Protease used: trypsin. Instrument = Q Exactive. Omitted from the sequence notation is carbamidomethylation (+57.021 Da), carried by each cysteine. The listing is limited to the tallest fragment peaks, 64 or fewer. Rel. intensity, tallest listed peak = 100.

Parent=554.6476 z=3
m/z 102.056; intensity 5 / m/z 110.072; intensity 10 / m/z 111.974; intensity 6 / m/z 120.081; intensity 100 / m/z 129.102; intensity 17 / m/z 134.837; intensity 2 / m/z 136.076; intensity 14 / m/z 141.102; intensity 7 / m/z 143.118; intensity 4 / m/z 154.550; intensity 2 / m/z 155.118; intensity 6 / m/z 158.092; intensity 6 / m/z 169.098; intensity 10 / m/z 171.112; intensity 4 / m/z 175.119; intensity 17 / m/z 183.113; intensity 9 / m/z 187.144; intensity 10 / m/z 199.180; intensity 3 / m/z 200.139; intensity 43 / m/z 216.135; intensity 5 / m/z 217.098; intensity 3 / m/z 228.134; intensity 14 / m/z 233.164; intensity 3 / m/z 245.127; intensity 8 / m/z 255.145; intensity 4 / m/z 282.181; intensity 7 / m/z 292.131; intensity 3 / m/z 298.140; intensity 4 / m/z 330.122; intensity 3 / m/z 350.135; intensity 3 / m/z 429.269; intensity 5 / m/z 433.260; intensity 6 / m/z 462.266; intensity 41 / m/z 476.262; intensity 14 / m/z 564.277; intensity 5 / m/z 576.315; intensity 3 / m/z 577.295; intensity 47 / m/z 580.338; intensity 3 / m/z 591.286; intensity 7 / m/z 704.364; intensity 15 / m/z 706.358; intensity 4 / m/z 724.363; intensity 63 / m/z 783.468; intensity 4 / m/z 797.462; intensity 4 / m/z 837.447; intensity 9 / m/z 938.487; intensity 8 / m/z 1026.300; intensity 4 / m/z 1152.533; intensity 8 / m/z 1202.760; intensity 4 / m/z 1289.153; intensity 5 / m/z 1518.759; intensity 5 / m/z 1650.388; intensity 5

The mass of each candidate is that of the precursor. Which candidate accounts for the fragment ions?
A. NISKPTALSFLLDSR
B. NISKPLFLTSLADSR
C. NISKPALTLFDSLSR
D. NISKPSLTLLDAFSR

Candidate C, NISKPALTLFDSLSR.

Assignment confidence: confident, 99%
Ions assigned:
| m/z | ion |
|---|---|
| 120.08 | imm(F) |
| 724.36 | y6 |
| 577.30 | y5 |
| 200.14 | a2 |
| 462.27 | y4 |
| 175.12 | y1 |
| 228.13 | b2 |
| 169.10 | int. PA |
| 837.45 | y7 |
| 938.49 | y8 |
| 245.13 | y2-NH3 |
| 141.10 | int. PA-CO |
| 282.18 | int. PAL |
| 158.09 | y1-NH3 |
| 216.14 | int. SK |
| 298.14 | b3-NH3 |
| 706.36 | y6-H2O |
| 350.14 | int. FDS |